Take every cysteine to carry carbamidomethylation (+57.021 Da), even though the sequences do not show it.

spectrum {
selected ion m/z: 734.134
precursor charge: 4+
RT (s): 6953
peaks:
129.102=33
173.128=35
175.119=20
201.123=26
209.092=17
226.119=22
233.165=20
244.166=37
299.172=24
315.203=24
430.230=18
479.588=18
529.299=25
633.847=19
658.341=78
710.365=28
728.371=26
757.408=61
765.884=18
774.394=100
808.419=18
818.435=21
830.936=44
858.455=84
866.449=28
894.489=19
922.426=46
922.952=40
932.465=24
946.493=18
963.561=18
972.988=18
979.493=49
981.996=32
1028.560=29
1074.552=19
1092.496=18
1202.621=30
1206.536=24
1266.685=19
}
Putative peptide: K[+56.0262]NHEEEVKGLQAQIASSGLTVEVDAPK
ID confidence: toss-up, 60%
Next best: [+56.0262]-KNHEEEVKGLQAQIASSGLTVEVDAPK - long shot, 10%; KNHEEEVK[+56.0262]GLQAQIASSGLTVEVDAPK - long shot, 10%
Observed mass: 2932.507 Da
Peak labels, taking the likeliest candidate: 774.394 [b13^2]; 858.455 [y8]; 658.341 [y6]; 757.408 [y7]; 922.426 [b7]; 830.936 [b14^2]; 244.166 [y2]; 173.128 [int. TV-CO]; 129.102 [y1-H2O]; 981.996 [b18^2]; 1202.621 [y12]; 1028.560 [y10]; 866.449 [b15^2]; 710.365 [b12^2]; 201.123 [int. TV]; 529.299 [y5]; 299.172 [b2]; 315.203 [y3]; 765.884 [b13-NH3^2]; 972.988 [b18-H2O^2]; 430.230 [y4]

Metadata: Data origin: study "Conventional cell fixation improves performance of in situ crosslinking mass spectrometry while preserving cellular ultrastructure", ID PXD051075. Organisms in this study: Escherichia coli and Homo sapiens. Recorded for this sample: strain: A549; material: cells; treatment: no fixation; dose: 1 mM labeling reagent; time: 30 min labeling; medium: Ham's F-12K with 10% FBS. The sample was digested using trypsin. The peptide ions were fragmented by HCD; the mass spectrometer was Orbitrap Eclipse.